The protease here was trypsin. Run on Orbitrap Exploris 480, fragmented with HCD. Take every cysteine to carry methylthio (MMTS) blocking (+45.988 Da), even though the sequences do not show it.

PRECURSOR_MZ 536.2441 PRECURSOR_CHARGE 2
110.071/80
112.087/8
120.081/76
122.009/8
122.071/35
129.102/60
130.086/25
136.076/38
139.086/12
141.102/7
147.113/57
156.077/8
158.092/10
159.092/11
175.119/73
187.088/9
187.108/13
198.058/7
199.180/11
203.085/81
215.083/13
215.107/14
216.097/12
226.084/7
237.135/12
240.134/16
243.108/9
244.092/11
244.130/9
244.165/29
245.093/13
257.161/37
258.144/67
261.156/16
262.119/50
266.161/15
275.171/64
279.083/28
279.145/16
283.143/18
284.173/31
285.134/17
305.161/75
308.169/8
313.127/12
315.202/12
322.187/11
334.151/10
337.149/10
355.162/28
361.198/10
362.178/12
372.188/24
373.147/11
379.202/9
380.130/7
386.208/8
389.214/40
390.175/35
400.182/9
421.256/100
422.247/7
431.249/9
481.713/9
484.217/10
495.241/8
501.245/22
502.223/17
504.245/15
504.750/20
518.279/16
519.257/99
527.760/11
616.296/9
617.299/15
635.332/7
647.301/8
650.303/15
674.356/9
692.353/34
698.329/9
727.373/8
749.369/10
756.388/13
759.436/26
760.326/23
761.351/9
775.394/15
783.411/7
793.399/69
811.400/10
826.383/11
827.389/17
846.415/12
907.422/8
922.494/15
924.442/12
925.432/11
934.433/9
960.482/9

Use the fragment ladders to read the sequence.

Precursor m/z = 536.2441, charge = 2+, neutral mass = 1070.474 Da.

The y ladder begins at 19.018 (water plus a proton) and is read from the C-terminus:
y1 147.113: +128.095 = K
y2 284.173: +137.060 = H
y? 635.332: +351.159 = an unread stretch
y? 692.353: +57.021 = G
y? 793.399: +101.046 = T
y? 924.442: +131.043 = M
From: last y ion; to: whole peptide (MH+); difference: 147.04 = M(+15.99)

The b series goes from the N-terminus, and its starting value is a proton (1.007):
b2 279.083: +278.076 = a gap consistent with D + Y, or M + M(+15.99)
b3 380.130: +101.047 = T

These singly charged ions give only part of the sequence: M(ox)MTG(351.159 Da)HK.

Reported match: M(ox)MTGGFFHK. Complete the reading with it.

351.159 Da is GFF, whose residues add up to 351.158.
Its calculated mass is 1070.468 Da, and the precursor gives 1070.474.

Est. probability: 90%
Runners-up: MM(ox)TGGFFHK, probability 10%
Peak identities for the first candidate:
110.07,imm H
120.08,imm F
129.10,y1-H2O
130.09,y1-NH3
147.11,y1
215.08,b2-CH4SO
216.10,internal TGG
262.12,internal GGF
266.16,y2-H2O
279.08,b2
284.17,y2
380.13,b3
504.25,parent-CH4SO²⁺
635.33,y5
692.35,y6
775.39,y7-H2O
793.40,y7
907.42,y8-NH3
924.44,y8